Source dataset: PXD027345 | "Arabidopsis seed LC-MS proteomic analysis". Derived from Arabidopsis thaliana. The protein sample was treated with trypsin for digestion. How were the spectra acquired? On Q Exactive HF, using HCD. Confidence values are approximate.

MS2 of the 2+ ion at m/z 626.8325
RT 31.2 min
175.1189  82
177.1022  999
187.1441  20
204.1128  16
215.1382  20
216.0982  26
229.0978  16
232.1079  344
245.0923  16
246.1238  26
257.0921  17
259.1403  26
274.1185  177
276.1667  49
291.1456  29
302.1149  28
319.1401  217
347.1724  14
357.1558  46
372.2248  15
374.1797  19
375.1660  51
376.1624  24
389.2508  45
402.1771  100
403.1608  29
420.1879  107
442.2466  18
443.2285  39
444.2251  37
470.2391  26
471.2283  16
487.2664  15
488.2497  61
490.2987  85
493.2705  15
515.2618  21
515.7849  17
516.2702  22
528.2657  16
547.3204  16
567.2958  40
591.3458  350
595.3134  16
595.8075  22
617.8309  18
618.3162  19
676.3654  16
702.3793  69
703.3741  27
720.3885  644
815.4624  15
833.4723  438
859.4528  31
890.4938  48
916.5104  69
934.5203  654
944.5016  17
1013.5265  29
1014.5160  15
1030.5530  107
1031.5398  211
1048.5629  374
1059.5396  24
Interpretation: (+57.02)-FNTLETTLTR (confidence 85%)
PTMs: carbamidomethylation on the N-terminus
Formula: C54H89N15O19
Monoisotopic mass: 1251.6459 Da
Mass error: +3.6 ppm
Observed mass: 1251.650 Da
Marked peaks:
y1	175.1189
a1	177.1022
internal TL-28	187.1441
internal TL	215.1382
internal NT	216.0982
y2-17	259.1403
y2	276.1667
a2	291.1456
b2-17	302.1149
b2	319.1401
y3-17	372.2248
y3	389.2508
b3-18	402.1771
b3-17	403.1608
b3	420.1879
y4	490.2987
b4-18	515.2618
y9-18^2	515.7849
y9-17^2	516.2702
y5	591.3458
p-18^2	617.8309
p-17^2	618.3162
y6-18	702.3793
y6	720.3885
y7-18	815.4624
y7	833.4723
y8-18	916.5104
y8	934.5203
y9-18	1030.5530
y9-17	1031.5398
y9	1048.5629